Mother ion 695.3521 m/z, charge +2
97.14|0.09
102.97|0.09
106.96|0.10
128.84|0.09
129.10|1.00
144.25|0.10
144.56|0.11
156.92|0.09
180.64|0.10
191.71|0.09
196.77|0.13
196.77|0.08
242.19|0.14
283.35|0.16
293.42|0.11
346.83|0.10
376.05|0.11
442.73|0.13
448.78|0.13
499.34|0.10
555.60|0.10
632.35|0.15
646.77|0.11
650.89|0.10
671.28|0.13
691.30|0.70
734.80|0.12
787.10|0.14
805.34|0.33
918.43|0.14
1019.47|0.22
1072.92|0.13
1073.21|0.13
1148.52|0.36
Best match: LKETLNPQMC[+57.0215]R
P(correct): 0.99
Molecular formula: C57H100N18O18S2
Theoretical neutral mass: 1388.6904 Da
Share of listed intensity explained: 32%
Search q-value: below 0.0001
Measured neutral mass: 1388.690 Da
Fragment matches: y5 = 691.30; y6 = 805.34; y7 = 918.43; y8 = 1019.47; y9 = 1148.52; b2 = 242.19

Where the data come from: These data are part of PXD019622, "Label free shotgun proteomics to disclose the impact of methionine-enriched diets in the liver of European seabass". Species sampled: Dicentrarchus labrax. Digestion was done with trypsin. Measurements were performed with Q Exactive as the instrument.